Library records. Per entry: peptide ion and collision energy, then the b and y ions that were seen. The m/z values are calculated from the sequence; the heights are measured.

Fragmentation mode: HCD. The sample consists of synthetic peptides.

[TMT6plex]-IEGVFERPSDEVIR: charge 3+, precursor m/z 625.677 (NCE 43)
175.119	100	y1
288.203	9	y2
343.254	26	b1
387.271	25	y3
408.217	4	y7 2+
472.297	28	b2
486.267	13	y8 2+
516.314	60	y4
529.318	62	b3
530.803	13	b7 2+
622.845	3	b9 2+
624.323	2	y10 2+
628.387	62	b4
631.341	13	y5
680.359	76	b10 2+
702.367	15	y12 2+
718.373	18	y6
744.880	41	b11 2+
766.889	6	y13 2+
775.455	20	b5
794.414	7	b12 2+
815.426	69	y7
850.956	3	b13 2+
904.498	12	b6

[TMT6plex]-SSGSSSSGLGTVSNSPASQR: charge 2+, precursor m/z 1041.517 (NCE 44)
175.119	100	y1
303.178	16	y2
317.202	59	b1
390.210	14	y3
404.234	34	b2
461.256	50	b3
548.288	48	b4
558.299	67	y5
635.320	46	b5
645.331	26	y6
722.352	36	b6
759.374	18	y7
809.384	37	b7
846.406	28	y8
866.405	96	b8
945.475	11	y9
979.489	30	b9
1036.511	38	b10
1046.522	17	y10
1103.544	21	y11
1137.558	27	b11
1273.650	14	y13

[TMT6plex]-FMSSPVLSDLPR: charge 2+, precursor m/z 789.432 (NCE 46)
175.119	100	y1
272.172	53	y2
377.239	78	b1
385.256	92	y3
500.283	4	y4
508.279	40	b2
587.315	6	y5
595.311	40	b3
682.343	65	b4
700.399	4	y6
779.396	3	b5
799.467	2	y7
878.464	26	b6
896.520	8	y8
983.552	3	y9
991.548	2	b7
1070.584	5	y10
1193.607	5	b9
1201.625	3	y11

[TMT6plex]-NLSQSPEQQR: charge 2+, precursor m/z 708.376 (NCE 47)
175.119	62	y1
303.178	12	y2
344.213	100	b1
431.236	27	y3
457.297	43	b2
544.329	40	b3
560.279	3	y4
657.331	20	y5
672.388	32	b4
744.363	10	y6
759.420	23	b5
872.422	3	y7
959.454	8	y8
985.515	3	b7
1072.538	5	y9

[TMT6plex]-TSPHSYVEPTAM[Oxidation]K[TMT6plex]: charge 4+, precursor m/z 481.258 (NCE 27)
262.159	13	y2 2+
297.678	17	y3 2+
326.684	10	b4 2+
370.200	5	b5 2+
376.276	42	y1
396.728	4	y5 2+
418.250	3	b2
451.732	10	b6 2+
461.249	22	y6 2+
501.266	23	b7 2+
523.311	47	y2
565.788	100	b8 2+
594.348	21	y3
614.314	8	b9 2+
652.362	3	b4
664.838	14	b10 2+
695.396	2	y4
700.356	5	b11 2+
1001.525	4	b7
1130.568	4	b8

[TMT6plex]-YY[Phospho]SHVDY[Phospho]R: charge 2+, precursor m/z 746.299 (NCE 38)
175.119	34	y1
393.234	12	b1
418.149	100	y2
430.681	10	b4 2+
533.176	10	y3
537.728	11	b6 2+
632.244	6	y4
636.263	9	b2
723.295	7	b3
769.303	4	y5
856.335	4	y6
860.354	12	b4
959.423	8	b5
1074.449	32	b6
1099.365	4	y7
1317.479	6	b7

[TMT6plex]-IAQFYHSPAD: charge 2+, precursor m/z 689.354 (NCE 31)
205.082	8	y2
302.135	100	y3
343.254	11	b1
389.167	38	y4
414.291	8	b2
495.274	59	b6 2+
526.226	10	y5
538.790	74	b7 2+
542.350	24	b3
587.316	12	b8 2+
622.835	18	b9 2+
852.482	75	b5
989.541	25	b6
1035.453	1	y9
1076.573	24	b7

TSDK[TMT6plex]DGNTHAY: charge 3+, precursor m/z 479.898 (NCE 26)
182.081	7	y1
189.087	19	b2
253.118	3	y2
304.114	5	b3
331.190	11	b4 2+
388.703	8	b5 2+
390.177	9	y3
491.225	7	y4
567.791	30	y8 2+
593.289	7	b9 2+
605.268	9	y5
625.304	100	y9 2+
628.807	4	b10 2+
662.289	23	y6
668.820	50	y10 2+
777.316	35	y7
947.463	3	b7

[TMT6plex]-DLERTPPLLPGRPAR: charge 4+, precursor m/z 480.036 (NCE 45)
172.108	13	y3 2+
175.119	63	y1
246.156	4	y2
250.159	3	y4 2+
278.669	2	y5 2+
327.196	42	y6 2+
343.209	55	y3
345.197	100	b1
358.557	2	y10 3+
372.216	63	b4 2+
383.738	16	y7 2+
422.740	100	b5 2+
440.280	10	y8 2+
444.274	4	y12 3+
458.281	51	b2
471.266	6	b6 2+
488.806	63	y9 2+
519.793	30	b7 2+
524.983	7	y14 3+
525.645	5	b12 3+
537.333	29	y10 2+
556.331	3	y5
576.335	27	b8 2+
587.324	39	b3
587.856	5	y11 2+
632.877	3	b9 2+
653.384	28	y6
743.425	2	b4
766.468	4	y7
879.552	3	y8
976.605	4	y9
1151.662	1	b8

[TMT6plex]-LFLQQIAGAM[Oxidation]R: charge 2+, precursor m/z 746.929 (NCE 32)
175.119	41	y1
322.154	2	y2
343.254	100	b1
450.213	8	y4
490.323	66	b2
521.250	15	y5
603.407	49	b3
634.334	8	y6
731.465	43	b4
762.393	12	y7
859.524	55	b5
890.451	18	y8
972.608	41	b6
1003.535	15	y9
1043.645	35	b7
1100.667	15	b8
1150.604	33	y10
1171.704	21	b9
1318.739	7	b10

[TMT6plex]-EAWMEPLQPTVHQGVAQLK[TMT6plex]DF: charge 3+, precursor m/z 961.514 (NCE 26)
359.213	12	b1
616.329	12	b3
638.371	29	y3
686.383	52	y10 2+
735.917	9	y11 2+
747.370	17	b4
751.455	15	y4
824.921	58	b12 2+
834.967	94	y13 2+
879.514	21	y5
888.951	75	b13 2+
917.461	33	b14 2+
950.551	55	y6
966.996	47	b15 2+
1002.514	33	b16 2+
1004.065	47	y16 2+
1066.543	28	b17 2+
1086.549	34	b7
1106.641	100	y8
1123.085	16	b18 2+
1214.608	78	b8
1234.699	47	y9
1371.758	54	y10
1511.777	28	b11
1668.927	25	y13

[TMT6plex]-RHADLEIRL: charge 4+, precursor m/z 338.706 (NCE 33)
132.102	1	y1
175.115	4	b2 3+
237.136	8	b4 3+
262.169	9	b2 2+
288.203	24	y2
297.687	7	b3 2+
355.201	100	b4 2+
386.271	4	b1
401.287	22	y3
411.743	5	b5 2+
476.264	2	b6 2+
530.330	6	y4